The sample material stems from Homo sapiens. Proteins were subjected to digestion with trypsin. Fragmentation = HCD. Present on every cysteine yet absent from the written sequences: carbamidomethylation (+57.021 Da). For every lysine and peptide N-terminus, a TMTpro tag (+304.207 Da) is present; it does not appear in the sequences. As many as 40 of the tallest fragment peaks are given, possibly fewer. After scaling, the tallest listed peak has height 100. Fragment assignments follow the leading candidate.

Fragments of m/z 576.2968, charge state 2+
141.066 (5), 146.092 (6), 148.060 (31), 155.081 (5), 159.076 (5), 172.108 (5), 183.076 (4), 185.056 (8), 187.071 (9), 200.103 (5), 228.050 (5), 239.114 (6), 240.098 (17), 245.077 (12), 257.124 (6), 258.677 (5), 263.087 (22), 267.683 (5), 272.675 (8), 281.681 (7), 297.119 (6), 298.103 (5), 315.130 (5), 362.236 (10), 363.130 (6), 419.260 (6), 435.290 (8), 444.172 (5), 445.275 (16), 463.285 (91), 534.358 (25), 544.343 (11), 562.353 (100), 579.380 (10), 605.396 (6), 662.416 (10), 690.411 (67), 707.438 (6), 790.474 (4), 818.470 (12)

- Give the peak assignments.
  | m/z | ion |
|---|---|
| 148.06 | y1+ |
| 263.09 | y2+ |
| 362.24 | b1+ |
| 463.29 | b2+ |
| 562.35 | b3+ |
| 690.41 | b4+ |
| 818.47 | b5+ |
| 245.08 | y2-H2O+ |
| 444.17 | y4-H2O+ |
| 445.28 | b2-H2O+ |
| 544.34 | b3-H2O+ |
| 435.29 | a2+ |
| 534.36 | a3+ |
| 662.42 | a4+ |
| 790.47 | a5+ |
| 159.08 | internal-AD-CO |
| 172.11 | internal-QA-CO |
| 187.07 | internal-AD |
| 200.10 | internal-QA |
| 257.12 | internal-QQ |
| 315.13 | internal-QAD |

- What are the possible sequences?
  GTVQQADE (confident)

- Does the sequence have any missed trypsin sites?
  None were missed.

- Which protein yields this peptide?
  Large ribosomal subunit protein uL6 (RPL9, P32969), residues 185 to 192.

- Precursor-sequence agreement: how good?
  That is an error of 0.0 ppm, since the calculated m/z is 576.2968.

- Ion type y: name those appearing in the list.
  y1 and y2.